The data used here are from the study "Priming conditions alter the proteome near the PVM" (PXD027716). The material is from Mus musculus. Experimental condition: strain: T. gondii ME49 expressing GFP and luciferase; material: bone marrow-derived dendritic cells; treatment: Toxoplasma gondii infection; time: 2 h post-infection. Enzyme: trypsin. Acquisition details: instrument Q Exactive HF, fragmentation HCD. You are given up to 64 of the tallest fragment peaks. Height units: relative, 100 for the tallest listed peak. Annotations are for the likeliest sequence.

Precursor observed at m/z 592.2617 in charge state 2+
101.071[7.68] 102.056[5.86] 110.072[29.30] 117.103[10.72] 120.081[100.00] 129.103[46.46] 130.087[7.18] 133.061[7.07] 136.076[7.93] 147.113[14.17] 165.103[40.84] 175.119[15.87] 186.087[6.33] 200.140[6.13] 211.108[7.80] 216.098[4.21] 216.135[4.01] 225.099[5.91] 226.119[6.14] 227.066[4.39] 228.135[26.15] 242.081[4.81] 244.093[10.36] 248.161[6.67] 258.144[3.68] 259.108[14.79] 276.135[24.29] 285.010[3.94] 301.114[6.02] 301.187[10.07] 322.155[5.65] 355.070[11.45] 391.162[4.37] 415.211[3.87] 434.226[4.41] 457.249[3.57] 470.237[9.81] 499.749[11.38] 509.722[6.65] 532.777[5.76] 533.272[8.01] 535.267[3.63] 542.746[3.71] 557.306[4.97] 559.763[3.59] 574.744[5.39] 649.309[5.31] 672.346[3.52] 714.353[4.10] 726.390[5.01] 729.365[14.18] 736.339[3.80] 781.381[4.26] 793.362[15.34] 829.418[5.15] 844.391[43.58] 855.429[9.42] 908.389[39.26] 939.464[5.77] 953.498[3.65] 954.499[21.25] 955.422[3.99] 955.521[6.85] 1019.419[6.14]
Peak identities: 175.119 -> y1, 322.155 -> y2, 535.267 -> y4, 649.309 -> y5, 736.339 -> y6, 793.362 -> y7, 908.389 -> y8, 276.135 -> b2, 391.162 -> b3, 672.346 -> y6-CH4SO, 729.365 -> y7-CH4SO, 844.391 -> y8-CH4SO, 1019.419 -> y9-NH3, 509.722 -> y9-H2O++, 259.108 -> b2-NH3, 301.114 -> internal QDG, 101.071 -> immonium Q, 120.081 -> immonium F
Leading candidate: FQDGSNNVM[Oxidation]R, probability 99%
Modified residues: oxidation on M9; Monoisotopic mass: 1182.5088 Da; Intensity explained: 43%; Source protein: Inositol 1,4,5-trisphosphate-gated calcium channel ITPR2 (Itpr2, Q9Z329); Species: Mus musculus; Measured neutral mass: 1182.509 Da